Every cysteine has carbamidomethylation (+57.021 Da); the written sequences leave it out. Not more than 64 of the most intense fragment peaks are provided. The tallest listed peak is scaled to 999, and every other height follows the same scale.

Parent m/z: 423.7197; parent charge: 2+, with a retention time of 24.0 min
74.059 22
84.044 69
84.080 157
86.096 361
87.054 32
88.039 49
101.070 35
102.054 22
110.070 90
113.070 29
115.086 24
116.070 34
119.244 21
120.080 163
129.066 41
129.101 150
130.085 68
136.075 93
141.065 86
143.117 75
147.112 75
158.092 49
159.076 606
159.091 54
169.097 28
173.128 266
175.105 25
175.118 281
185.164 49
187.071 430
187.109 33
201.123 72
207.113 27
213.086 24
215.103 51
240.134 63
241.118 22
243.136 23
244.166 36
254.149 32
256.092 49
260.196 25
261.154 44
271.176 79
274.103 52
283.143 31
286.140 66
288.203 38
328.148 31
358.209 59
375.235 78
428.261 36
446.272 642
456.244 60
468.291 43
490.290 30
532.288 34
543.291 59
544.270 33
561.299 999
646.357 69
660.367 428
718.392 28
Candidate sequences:
* DAVDASLR (confidence 99%)
PTMs: none; Molecular formula: C34H59N11O14; Calculated monoisotopic mass: 845.4243 Da; Share of listed intensity explained: 70%; Backbone bonds with an ion: 6 of 7; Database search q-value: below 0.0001; Organism: Toxoplasma gondii; Precursor neutral mass: 845.425 Da; Residues the ladder does not order: D1-A2
What each peak is:
y1	175.118
y2	288.203
y3	375.235
y4	446.272
y5	561.299
y6	660.367
b2	187.071
b3	286.140
y1-17	158.092
y2-17	271.176
y3-17	358.209
y4-18	428.261
y5-18	543.291
y5-17	544.270
a1	88.039
a2	159.076
internal SL-28	173.128
internal VD-28	187.109
internal SL	201.123
internal VD	215.103
internal DAS-18	256.092
internal DAS	274.103
immonium L/I	86.096

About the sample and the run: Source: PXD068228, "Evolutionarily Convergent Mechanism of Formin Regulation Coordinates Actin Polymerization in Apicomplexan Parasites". In terms of species, the sample is from Toxoplasma gondii ME49. Sample details: strain: ME49; extract: in-gel tryptic digest. Digested with trypsin. Data were collected on Orbitrap Eclipse.